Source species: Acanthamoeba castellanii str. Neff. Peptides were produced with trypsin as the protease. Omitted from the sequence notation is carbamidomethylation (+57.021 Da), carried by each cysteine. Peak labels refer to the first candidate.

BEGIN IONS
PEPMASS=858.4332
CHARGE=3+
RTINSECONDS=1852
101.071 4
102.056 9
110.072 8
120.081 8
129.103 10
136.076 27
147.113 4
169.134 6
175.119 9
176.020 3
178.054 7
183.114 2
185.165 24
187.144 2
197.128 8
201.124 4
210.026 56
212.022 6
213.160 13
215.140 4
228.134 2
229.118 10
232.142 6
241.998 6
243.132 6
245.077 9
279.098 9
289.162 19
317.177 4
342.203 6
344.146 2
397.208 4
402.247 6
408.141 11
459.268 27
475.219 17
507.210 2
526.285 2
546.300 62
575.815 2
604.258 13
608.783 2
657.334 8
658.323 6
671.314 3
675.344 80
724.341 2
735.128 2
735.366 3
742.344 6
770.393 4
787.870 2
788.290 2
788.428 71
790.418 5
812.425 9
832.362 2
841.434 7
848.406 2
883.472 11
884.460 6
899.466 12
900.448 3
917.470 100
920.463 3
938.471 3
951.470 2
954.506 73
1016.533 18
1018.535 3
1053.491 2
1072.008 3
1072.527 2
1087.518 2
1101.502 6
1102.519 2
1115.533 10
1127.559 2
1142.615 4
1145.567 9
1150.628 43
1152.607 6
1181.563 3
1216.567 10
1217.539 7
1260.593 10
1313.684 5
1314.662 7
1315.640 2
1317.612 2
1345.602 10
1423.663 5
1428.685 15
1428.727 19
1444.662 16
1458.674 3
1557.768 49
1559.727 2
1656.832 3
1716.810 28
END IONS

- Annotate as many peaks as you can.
  175.119 (y1 +R); 232.142 (y2 +G); 289.162 (y3 +G); 402.247 (y4 +L); 459.268 (y5 +G); 546.300 (y6 +S); 675.344 (y7 +E); 788.428 (y8 +I); 917.470 (y9 +E); 1016.533 (y10 +V); 1423.663 (y13 +YDE); 213.160 (b2 +LV); 342.203 (b3 +E); 812.425 (b7); 883.472 (b8 +A); 954.506 (b9 +A); 526.285 (b10^2+ +P); 1150.628 (b11 +V); 575.815 (b11^2+); 1313.684 (b12 +Y); 1428.727 (b13 +D); 1557.768 (b14 +E); 1656.832 (b15 +V); 657.334 (y7-18); 658.323 (y7-17); 899.466 (y9-18); 900.448 (y9-17); 185.165 (a2); 169.134 (internal PV-28); 197.128 (internal PV); 201.124 (internal VE-28); 215.140 (internal EI-28); 228.134 (internal GLG); 229.118 (internal VE); 243.132 (internal EI); 245.077 (internal DE); 279.098 (internal YD); 344.146 (internal DEV); 408.141 (internal YDE); 475.219 (internal PVYD); 507.210 (internal VYDE); 604.258 (internal PVYDE); 102.056 (immonium E); 110.072 (immonium H); 136.076 (immonium Y)

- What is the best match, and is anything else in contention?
  #1 LVEYGIHAAPVYDEVEIESGLGGR: very strong

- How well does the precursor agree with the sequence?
  Compared with the calculated m/z (858.4343), the error amounts to -1.2 ppm.